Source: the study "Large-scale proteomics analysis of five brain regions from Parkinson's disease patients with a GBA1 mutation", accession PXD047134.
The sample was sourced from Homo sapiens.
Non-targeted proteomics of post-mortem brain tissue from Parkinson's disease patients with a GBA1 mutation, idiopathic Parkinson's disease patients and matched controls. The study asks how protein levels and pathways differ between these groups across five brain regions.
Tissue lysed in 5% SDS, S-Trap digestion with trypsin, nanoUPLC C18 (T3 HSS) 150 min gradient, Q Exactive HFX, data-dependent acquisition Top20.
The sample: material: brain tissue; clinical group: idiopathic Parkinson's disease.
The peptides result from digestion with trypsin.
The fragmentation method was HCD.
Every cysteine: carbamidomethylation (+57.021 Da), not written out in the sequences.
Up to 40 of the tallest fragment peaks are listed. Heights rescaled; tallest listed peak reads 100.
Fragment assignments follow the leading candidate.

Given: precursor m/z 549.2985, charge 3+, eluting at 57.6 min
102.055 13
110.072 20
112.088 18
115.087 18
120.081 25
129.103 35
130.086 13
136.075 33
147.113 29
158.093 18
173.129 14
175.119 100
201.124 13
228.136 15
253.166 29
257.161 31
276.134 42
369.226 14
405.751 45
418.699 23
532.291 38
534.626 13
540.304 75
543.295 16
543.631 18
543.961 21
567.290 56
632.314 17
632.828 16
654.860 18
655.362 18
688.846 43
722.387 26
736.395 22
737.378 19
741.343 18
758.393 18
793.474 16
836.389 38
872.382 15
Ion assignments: {"175.119": "y(1)", "567.290": "y(5)", "836.389": "y(8)", "418.699": "y(8)^2", "632.314": "y(12)^2", "688.846": "y(13)^2", "405.751": "b(7)^2", "540.304": "b(10)^2", "654.860": "b(13)^2", "736.395": "b(14)^2", "158.093": "y(1)-NH3", "758.393": "y(14)-NH3^2", "253.166": "b(2)-NH3", "793.474": "b(7)-NH3", "543.295": "parent-H2O^3", "543.631": "parent-NH3^3", "102.055": "immonium E", "112.088": "immonium R-NH3", "136.075": "immonium Y", "543.961": "parent-NH3^3 13C", "655.362": "b(13)^2 13C"}
Peptide call: LRLEAARPGDAGTYR [0.90]
From protein: Immunoglobulin superfamily member 8 (IGSF8, Q969P0); Organism: Homo sapiens; Neutral mass: 1644.874 Da; Stretches of unproven order: L1-R2, E4-R7, P8-D10, A11-T13